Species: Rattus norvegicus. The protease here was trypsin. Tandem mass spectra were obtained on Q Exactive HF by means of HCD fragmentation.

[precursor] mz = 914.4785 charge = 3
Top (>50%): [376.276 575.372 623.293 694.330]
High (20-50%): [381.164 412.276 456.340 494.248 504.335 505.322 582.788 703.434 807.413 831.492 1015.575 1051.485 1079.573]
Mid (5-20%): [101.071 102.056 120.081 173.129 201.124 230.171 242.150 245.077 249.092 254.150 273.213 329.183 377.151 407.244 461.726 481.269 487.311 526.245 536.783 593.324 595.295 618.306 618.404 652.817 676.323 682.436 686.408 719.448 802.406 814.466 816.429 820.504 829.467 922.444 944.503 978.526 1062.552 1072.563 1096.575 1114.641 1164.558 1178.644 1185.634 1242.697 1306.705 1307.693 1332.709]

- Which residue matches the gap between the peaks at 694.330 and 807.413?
  The separation is 113.083, consistent with leucine or isoleucine (L/I) at residue mass 113.084.

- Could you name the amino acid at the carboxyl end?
  Lysine (K).

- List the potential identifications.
    [+229.1629]-C[+47.9847]IEALDELASLQVTM[+15.9949]QQAQK[+229.1629] (probable)

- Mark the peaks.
  376.276 → y1
504.335 → y2
575.372 → y3
703.434 → y4
831.492 → y5
978.526 → y6
1079.573 → y7
1178.644 → y8
1306.705 → y9
381.164 → b1
494.248 → b2
623.293 → b3
694.330 → b4
807.413 → b5
922.444 → b6
1051.485 → b7
1164.558 → b8
487.311 → y2-17
686.408 → y4-17
814.466 → y5-17
1015.575 → y7-64
1062.552 → y7-17
1114.641 → y8-64
1242.697 → y9-64
676.323 → b4-18
595.295 → a3
173.129 → internal SL-28
201.124 → internal SL
242.150 → internal LQ
245.077 → internal DE
249.092 → internal TM[+15.9949]
329.183 → internal SLQ
377.151 → internal TM[+15.9949]Q
101.071 → immonium Q
102.056 → immonium E
230.171 → whole tag

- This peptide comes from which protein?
  PC4 and SFRS1-interacting protein (Psip1, Q812D1), residues 371 to 390.

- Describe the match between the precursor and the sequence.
  The error is +3.9 ppm, given a calculated m/z of 914.4749.

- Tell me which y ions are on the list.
  y1, y2, y3, y4, y5, y6, y7, y8 and y9.